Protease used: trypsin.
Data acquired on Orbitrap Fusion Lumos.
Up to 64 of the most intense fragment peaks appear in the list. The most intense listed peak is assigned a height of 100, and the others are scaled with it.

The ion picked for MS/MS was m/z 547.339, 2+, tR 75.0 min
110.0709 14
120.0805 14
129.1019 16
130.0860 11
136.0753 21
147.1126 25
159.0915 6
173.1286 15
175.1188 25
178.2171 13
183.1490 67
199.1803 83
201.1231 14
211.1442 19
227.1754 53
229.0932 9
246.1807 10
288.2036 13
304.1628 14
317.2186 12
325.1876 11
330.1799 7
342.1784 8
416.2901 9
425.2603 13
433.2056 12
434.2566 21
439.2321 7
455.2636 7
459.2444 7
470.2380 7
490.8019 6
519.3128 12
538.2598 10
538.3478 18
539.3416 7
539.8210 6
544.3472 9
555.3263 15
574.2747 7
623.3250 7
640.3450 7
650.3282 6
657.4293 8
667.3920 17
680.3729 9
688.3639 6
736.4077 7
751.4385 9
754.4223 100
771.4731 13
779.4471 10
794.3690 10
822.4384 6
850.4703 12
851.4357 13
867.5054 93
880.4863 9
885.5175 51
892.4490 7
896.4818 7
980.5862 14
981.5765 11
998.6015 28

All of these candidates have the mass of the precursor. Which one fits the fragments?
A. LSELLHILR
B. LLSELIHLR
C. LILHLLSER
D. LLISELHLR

The peptide is LLISELHLR (D).

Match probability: 99%
Fragment matches: y1 +R = 175.12; y2 +L = 288.20; y3 +H = 425.26; y4 +L = 538.35; y5 +E = 667.39; y6 +S = 754.42; y7 +I = 867.51; y7(2+) = 434.26; y8 +L = 980.59; y8(2+) = 490.80; b2 +LL = 227.18; y6-H2O = 736.41; y7-NH3 = 850.47; a2 = 199.18; int. IS-CO = 173.13; int. IS = 201.12; imm H = 110.07